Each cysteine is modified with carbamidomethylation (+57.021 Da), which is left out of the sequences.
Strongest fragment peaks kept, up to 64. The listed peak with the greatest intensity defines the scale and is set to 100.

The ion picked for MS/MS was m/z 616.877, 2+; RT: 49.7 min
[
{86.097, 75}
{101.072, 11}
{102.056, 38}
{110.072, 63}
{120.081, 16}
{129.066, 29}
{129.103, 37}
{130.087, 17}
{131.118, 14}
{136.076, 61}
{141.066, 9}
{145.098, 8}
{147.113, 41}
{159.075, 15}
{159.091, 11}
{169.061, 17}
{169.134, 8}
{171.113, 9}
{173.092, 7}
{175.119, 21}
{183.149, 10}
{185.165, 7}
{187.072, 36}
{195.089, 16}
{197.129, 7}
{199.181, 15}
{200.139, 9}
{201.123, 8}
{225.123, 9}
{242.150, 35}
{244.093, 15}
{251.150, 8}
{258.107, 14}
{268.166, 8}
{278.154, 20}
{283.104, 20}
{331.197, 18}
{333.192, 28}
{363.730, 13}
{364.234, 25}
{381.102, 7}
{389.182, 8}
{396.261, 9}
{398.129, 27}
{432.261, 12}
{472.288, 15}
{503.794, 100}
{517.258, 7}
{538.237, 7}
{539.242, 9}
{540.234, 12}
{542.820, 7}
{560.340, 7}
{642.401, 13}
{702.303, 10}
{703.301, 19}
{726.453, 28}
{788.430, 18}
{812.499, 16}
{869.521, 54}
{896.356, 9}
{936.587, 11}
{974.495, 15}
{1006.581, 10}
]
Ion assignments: y1 at 175.119 | y4 at 472.288 | y8 at 812.499 | y9 at 869.521 | y10 at 1006.581 | y10++ at 503.794 | y11++ at 560.340 | b3 at 364.234 | a2 at 199.181 | int. GIP at 268.166 | immonium L/I at 86.097 | immonium H at 110.072
ID: ILHGGLGIPTVR, very high, 99%
Modified residues: none
Chemical formula: C56H97N17O14
Theoretical neutral mass: 1231.7401 Da
Cleavages seen: 6 of 11
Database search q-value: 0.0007
Protein match: Casein kinase I (CK, D7FMN1)
Location: 162-173
Organism: Ectocarpus siliculosus
Neutral mass: 1231.739 Da
Probably co-isolated: AGEGEGADIVWK, charge 2, m/z 616.30; its peaks: b2 at 129.066 | y1 at 147.113 | b3 at 258.107 | y2 at 333.192 | y3 at 432.261 | y7 at 788.430 | y9 at 974.495

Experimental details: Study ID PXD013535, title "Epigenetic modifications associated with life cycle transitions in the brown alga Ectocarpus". The sample is from Ectocarpus siliculosus. Sample details: strain: Ec32; material: histones from isolated nuclei; extract: acid-extracted histones, SDS-PAGE gel band, protease digest. Proteins were cut into peptides with trypsin. Mass spectrometer: Q Exactive HF-X. Fragmentation method: HCD.